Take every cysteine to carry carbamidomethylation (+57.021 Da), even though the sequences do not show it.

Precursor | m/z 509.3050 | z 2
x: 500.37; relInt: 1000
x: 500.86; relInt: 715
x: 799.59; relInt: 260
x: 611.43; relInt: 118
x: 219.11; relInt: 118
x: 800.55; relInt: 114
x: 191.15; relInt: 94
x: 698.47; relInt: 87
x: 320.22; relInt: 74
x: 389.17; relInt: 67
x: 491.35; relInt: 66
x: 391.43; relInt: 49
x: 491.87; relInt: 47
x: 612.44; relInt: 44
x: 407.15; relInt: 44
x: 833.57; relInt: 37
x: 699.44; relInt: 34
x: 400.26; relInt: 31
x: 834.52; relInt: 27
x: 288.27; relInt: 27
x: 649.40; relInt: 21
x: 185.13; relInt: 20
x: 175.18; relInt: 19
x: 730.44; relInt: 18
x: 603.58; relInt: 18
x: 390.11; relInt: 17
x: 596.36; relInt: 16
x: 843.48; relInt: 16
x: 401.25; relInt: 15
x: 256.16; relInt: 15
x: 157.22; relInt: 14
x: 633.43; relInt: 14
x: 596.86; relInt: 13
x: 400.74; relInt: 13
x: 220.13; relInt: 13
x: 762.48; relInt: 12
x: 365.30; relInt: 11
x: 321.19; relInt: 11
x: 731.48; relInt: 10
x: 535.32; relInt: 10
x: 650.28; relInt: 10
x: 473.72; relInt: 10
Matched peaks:
175.18,y1
191.15,a2
219.11,b2
288.27,y2
320.22,b3
389.17,b4-H2O
390.11,b4-H2O M+1
391.43,y7-H2O++
400.26,y7++
407.15,b4
500.37,precursor-H2O++
611.43,y5
612.44,y5 M+1
698.47,y6
699.44,y6 M+1
730.44,b7
731.48,b7 M+1
799.59,y7
800.55,y7 M+1
Candidates, best first: {"AFTSPLLIR": "very high"}
Modifications: none | Elemental formula: C48H80N12O12 | Monoisotopic mass: 1016.6019 Da | Error: -6.3 ppm | Backbone bonds with an ion: 5 of 8 | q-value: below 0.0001 | Source protein: PsbP C-terminal domain-containing protein (AB1Y20_006732, A0AB34IZ79) | Residues: 103-111 | Species: Prymnesium parvum | Observed mass: 1016.595 Da

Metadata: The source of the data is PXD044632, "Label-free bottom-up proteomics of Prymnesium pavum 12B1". Organism of origin: Prymnesium parvum. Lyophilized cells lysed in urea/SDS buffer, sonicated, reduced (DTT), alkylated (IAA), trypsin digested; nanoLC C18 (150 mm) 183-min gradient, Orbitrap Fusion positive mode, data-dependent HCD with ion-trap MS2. The digest was prepared with trypsin. These are CID spectra acquired on Orbitrap Fusion. Low-resolution MS/MS; allow 0.5 m/z on fragment masses.